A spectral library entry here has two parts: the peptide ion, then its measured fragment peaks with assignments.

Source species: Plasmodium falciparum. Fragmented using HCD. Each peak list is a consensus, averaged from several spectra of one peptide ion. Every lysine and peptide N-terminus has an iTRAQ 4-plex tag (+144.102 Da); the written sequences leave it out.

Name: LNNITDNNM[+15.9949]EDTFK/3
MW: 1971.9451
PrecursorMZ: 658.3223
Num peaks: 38
134.798 257
135.995 241
136.075 336
177.594 243
203.130 313
205.627 235
206.586 240
223.908 354
287.007 291
291.213 999 y1
299.041 314
299.587 271
354.030 304
385.362 300
404.306 346
425.374 342
438.283 918 y2
486.280 558 b3
519.296 364
539.335 436 y3
599.360 581 b4
600.299 401
619.617 394
625.646 544
629.107 282
631.647 419
653.351 289
654.352 879 y4
783.403 879 y5
815.428 322 b6
818.215 281
836.706 278
929.476 513 b7
962.187 340
993.067 370
1015.484 331
1043.508 510 b8
1267.139 494
ID confidence: confident

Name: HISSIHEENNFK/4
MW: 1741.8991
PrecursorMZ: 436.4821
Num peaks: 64
102.056 92 E immonium
103.055 45
104.112 24
110.072 704 H immonium
127.590 35
129.103 57
130.087 24
136.077 67
143.119 38
145.109 147 whole tag
145.115 26
147.114 32
158.093 21
166.062 25
173.130 32
175.120 98
179.066 94
181.070 62
182.073 65
182.130 42
183.114 55
197.166 23
200.072 62
200.141 27
223.157 29 internal-IH-CO
228.184 35
239.116 31 internal-HE-CO
241.084 29
241.648 66 b3 2+
246.195 72
249.100 36 internal-HE-H2O
251.152 50 internal-IH
254.175 32 a1
267.111 103 internal-HE
282.171 216 b1
289.216 40
291.217 999 y1
301.202 21
338.185 35 internal-SIH
378.144 26
395.256 75 b2
396.237 45
402.249 38
410.237 138 b6 2+
425.217 40 internal-SSIH
438.287 146 y2
464.278 23 b3-H2O
474.759 97 b7 2+
482.289 36 b3
510.198 23 internal-HEEN
515.334 22
533.300 61
535.305 59 y3-NH3
539.278 50 b8 2+
551.311 121 b4-H2O
554.261 24
569.321 62 b4
596.305 32 b9 2+
617.367 71
644.378 36
649.349 25 y4-NH3
664.396 141 b5-H2O
682.407 53 b5
730.452 68
ID confidence: confident

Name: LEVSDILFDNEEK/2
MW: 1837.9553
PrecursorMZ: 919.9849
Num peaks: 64
101.071 90
102.055 126 E immonium
110.072 311
129.103 171
130.087 80
136.076 458
145.108 554 whole tag
147.113 131
156.077 118
159.092 79
175.119 208
200.140 87
201.124 105 internal-EV-CO
212.104 84
216.099 114 internal-NE-CO
228.135 135
228.182 115
229.119 85 internal-EV
230.198 153 a1
235.120 109
242.115 111
244.094 125 internal-NE
245.077 82
253.131 115
258.194 242 b1
260.198 79
289.163 173
291.216 999 y1
359.242 81 a2
378.249 96
385.173 87
387.237 441 b2
388.100 85
402.248 150 y2-H2O
404.301 122
405.261 86
420.259 300 y2
438.285 86
450.248 85
458.311 104 a3
478.243 112
485.323 102
486.307 332 b3
501.186 124
549.305 92 y3
572.222 125
573.341 97 b4
592.323 103
603.323 97
648.387 90
663.346 424 y4
670.358 90 b5-H2O
688.366 761 b5
778.374 205 y5
787.388 81
801.452 247 b6
914.539 93 b7
925.442 299 y6
993.508 85
1038.529 234 y7
1117.508 101
1122.551 100
1151.606 114 y8
1353.676 147 y10
ID confidence: confident

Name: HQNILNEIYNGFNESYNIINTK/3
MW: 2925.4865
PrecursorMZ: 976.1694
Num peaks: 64
110.072 362 H immonium
129.103 336
136.076 616 Y immonium
143.118 145
145.109 518 whole tag
147.113 182
159.092 189
175.119 174
179.049 117
183.150 105
201.124 108
226.083 115 internal-NE-H2O
228.135 183 internal-NI
228.182 128
244.094 330 internal-NE
248.161 102
258.146 139
258.194 163
260.137 112
278.115 139 internal-YN
280.097 186
286.141 257
291.216 999 y1
305.185 119
348.237 149
360.192 161
392.265 317 y2
404.301 170
407.206 103
421.223 114
432.746 192 b6 2+
487.265 112
490.264 126
497.267 367 b7 2+
504.280 134 internal-YNII
506.310 404 y3
524.273 217 b3
586.267 136
619.393 362 y4
631.357 231
637.357 420 b4
646.332 158
660.368 102
694.288 105
706.354 182
744.440 113
750.442 271 b5
761.420 135
825.907 125
834.411 319
846.518 158 y6
857.911 158
864.488 165 b6
874.502 132
890.425 194
922.426 220
939.961 122
947.498 145
971.962 158
993.530 420 b7
1064.110 125
1096.613 128 y8
1106.613 165 b8
1160.612 118
ID confidence: confident

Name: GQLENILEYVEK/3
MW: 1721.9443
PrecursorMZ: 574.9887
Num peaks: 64
102.055 101 E immonium
104.053 57
110.072 40
129.103 72
136.076 477 Y immonium
145.108 71 whole tag
159.092 41
187.145 31
199.109 45
200.140 27
201.124 31
215.140 58 internal-LE-CO
226.120 44
227.103 51
228.183 32
235.145 86 internal-YV-CO
240.135 27
243.135 103 internal-LE
244.094 29 internal-EN
244.167 71
263.140 68 internal-YV
265.119 50 internal-EY-CO
286.663 45
291.216 546 y1
293.114 36 internal-EY
300.174 30
330.191 118 b2
343.684 46
358.144 31
386.229 32
400.225 76
402.248 220 y2-H2O
404.301 46
415.280 44 a3
418.256 28
420.259 543 y2
443.275 201 b3
451.286 68
462.285 149
473.232 77
491.243 63
500.320 35
519.328 332 y3
572.318 247 b4
586.317 52
599.343 76
604.328 84
616.349 51
617.349 65
645.865 68
658.367 57 a5
669.335 29 b5-NH3
682.392 322 y4
684.351 47
686.361 999 b5
717.411 54
769.449 48
771.451 86 a6
793.424 85 y5-H2O
799.446 506 b6
811.435 249 y5
912.531 82 b7
924.520 82 y6
1041.574 110 b8
ID confidence: confident

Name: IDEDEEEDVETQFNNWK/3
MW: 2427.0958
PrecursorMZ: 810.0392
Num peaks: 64
101.071 134 Q immonium
102.055 324 E immonium
110.072 120
129.103 133
130.066 68
133.061 86
136.076 434
145.109 247 whole tag
147.113 79
159.092 165 W immonium
175.120 107
183.150 70
184.072 78
185.093 74
187.109 132
195.077 105
199.072 67
201.124 120 internal-VE-CO
202.083 77
212.068 94
212.104 118 internal-TQ-H2O
213.088 178
216.098 81
226.083 70
227.067 132 internal-DE-H2O
228.135 125
228.183 83
229.094 147 internal-NN
229.119 121 internal-VE
230.078 194
230.114 199 internal-TQ
241.083 136 internal-EE-H2O
244.094 96
245.078 184 internal-DE
258.194 95 b1
259.094 91 internal-EE
262.120 86 internal-FN
291.216 999 y1
323.136 68
341.147 69
343.163 71
356.110 91
373.222 224 b2
404.301 108
405.260 99
477.296 430 y2
502.266 202 b3
591.339 226 y3
618.295 158
688.357 108 y4-NH3
705.383 350 y4
718.341 66
747.338 178
835.427 96 y5-NH3
852.453 398 y5
875.379 514 b6
963.485 106 y6-NH3
980.512 95 y6
1004.421 210 b7
1081.560 148 y7
1101.437 92 b8-H2O
1119.449 923 b8
1210.604 78 y8
1218.517 110 b9
ID confidence: confident